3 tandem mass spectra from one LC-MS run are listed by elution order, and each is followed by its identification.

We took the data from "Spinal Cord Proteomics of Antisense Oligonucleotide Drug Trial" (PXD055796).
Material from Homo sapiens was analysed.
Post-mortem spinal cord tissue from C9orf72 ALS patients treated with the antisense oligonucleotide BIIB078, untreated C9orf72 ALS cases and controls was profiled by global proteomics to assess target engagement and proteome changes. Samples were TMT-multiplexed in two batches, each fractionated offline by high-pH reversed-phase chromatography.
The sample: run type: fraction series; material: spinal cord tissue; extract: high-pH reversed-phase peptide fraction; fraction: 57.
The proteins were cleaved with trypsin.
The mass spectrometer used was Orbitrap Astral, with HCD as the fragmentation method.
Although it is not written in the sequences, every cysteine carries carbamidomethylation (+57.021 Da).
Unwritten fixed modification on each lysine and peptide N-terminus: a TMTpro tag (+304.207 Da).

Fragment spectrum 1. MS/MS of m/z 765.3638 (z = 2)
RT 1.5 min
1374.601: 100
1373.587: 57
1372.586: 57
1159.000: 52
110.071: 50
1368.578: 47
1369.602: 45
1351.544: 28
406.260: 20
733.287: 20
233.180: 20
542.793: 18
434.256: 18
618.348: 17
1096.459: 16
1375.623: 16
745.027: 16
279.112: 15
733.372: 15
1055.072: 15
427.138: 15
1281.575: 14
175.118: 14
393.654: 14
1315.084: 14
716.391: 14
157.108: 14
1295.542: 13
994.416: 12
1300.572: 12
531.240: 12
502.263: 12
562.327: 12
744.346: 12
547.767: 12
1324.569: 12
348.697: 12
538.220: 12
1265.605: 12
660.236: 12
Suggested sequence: EYVTCHTCR
Chance of being right: 0.95
Modified residues: only the fixed ones
Share of listed intensity explained: 18%
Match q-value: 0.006
Assignments:
110.071  imm H
157.108  y1-H2O
175.118  y1
406.260  a1
434.256  b1
547.767  b6++
733.287  y5
1096.459  y8

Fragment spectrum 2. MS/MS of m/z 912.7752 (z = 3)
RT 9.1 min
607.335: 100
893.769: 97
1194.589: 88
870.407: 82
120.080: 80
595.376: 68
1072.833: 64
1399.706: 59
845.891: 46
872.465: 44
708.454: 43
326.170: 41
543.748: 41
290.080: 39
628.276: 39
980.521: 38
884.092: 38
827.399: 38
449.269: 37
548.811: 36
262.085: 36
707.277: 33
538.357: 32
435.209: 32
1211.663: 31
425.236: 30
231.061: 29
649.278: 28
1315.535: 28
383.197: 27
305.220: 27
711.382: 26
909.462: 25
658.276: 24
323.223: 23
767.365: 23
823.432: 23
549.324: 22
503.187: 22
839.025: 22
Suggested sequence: STNCFGDNDPIDVCEIGSK
Chance of being right: 0.90
Modified residues: only the fixed ones
Share of listed intensity explained: 38%
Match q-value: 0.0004
Assignments:
120.080  imm F
326.170  internal DPI
425.236  internal PIDV
538.357  y2
548.811  y7++
595.376  y3
607.335  b3
708.454  y4
711.382  y10++
767.365  b4
980.521  y6-NH3
1194.589  y8-NH3
1315.535  b9

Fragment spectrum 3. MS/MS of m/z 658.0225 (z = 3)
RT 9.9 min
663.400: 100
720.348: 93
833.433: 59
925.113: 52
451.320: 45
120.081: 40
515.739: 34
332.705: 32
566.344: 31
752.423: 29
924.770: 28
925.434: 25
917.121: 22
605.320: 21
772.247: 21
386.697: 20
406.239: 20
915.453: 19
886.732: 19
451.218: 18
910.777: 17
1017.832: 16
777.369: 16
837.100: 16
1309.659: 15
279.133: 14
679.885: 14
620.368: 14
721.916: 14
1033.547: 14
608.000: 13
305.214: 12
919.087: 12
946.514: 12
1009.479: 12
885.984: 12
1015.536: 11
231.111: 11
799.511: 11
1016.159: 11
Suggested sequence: ANDDLLSEFPDK
Chance of being right: 0.99
Modified residues: only the fixed ones
Share of listed intensity explained: 46%
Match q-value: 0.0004
Assignments:
120.081  imm F
305.214  whole tag
451.320  y1
566.344  y2
605.320  b3
663.400  y3
720.348  b4
833.433  b5
946.514  b6
1015.536  b7-H2O
1033.547  b7
1309.659  b9